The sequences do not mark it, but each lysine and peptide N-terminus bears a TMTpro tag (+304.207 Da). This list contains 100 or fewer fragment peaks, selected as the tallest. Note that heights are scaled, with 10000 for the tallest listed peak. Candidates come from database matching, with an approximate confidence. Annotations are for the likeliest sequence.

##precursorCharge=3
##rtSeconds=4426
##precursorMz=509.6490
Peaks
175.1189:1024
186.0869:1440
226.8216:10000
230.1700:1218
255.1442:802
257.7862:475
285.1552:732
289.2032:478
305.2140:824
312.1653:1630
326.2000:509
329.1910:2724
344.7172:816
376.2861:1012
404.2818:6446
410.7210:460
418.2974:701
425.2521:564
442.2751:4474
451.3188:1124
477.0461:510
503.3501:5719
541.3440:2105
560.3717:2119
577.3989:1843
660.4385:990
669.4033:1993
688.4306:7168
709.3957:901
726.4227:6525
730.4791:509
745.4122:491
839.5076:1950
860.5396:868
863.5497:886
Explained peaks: 175.1189 y(1) +R, 329.1910 y(3) +GP, 442.2751 y(4) +L, 541.3440 y(5) +V, 669.4033 y(6) +Q, 726.4227 y(7) +G, 839.5076 y(8) +L, 404.2818 b(1) +V, 503.3501 b(2) +V, 560.3717 b(3) +G, 688.4306 b(4) +Q, 255.1442 y(2)-NH3, 312.1653 y(3)-NH3, 425.2521 y(4)-NH3, 709.3957 y(7)-NH3, 376.2861 a(1), 660.4385 a(4), 186.0869 internal-GQ, 285.1552 internal-VGQ, 305.2140 intact tag
Ranking:
  VVGQLGQVLGPR, 99%
Molecular formula: C62[13C]7H120N18[15N]2O18; Monoisotopic mass: 1525.9265 Da; Precursor mass error: -0.9 ppm; Explained intensity: 71%; Bond coverage: 10 of 11; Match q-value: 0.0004; Precursor neutral mass: 1525.925 Da

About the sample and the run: Protease: trypsin. Note that the instrument was Orbitrap Fusion Lumos.